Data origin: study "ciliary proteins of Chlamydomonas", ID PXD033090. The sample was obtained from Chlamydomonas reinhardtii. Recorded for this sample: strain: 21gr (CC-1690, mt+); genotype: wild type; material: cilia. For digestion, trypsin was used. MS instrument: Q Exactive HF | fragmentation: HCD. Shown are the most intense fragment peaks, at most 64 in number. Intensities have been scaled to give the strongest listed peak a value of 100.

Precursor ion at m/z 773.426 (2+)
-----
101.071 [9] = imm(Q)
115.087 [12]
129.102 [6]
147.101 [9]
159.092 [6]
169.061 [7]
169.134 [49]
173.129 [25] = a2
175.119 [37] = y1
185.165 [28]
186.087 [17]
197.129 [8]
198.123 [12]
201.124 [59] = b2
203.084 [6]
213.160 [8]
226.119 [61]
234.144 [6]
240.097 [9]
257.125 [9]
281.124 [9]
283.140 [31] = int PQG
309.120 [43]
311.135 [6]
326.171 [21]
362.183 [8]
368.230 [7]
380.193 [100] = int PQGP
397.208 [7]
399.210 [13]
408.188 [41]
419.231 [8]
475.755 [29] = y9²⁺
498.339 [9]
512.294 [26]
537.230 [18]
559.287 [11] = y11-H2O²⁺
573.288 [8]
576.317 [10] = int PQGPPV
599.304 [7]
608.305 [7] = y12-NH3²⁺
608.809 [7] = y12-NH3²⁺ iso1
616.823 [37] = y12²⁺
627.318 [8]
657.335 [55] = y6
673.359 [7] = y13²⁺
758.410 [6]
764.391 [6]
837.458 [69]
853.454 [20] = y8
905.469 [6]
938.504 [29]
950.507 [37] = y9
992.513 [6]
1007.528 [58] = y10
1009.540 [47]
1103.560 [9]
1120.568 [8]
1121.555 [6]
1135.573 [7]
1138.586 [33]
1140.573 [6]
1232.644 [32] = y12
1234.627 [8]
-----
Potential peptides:
1. TVLPQGPPVPAQADR [99%]
Molecular formula: C68H112N20O21
Calculated monoisotopic mass: 1544.8311 Da
Explained intensity: 43%
Bond coverage: 7 of 14
Protein match: Uncharacterized protein (CHLRE_13g562250v5, A0A2K3CZ11)
Measured neutral mass: 1544.837 Da
Residues whose order the peaks leave open: T1-V2, P4-Q5, P8-V9, P10-D14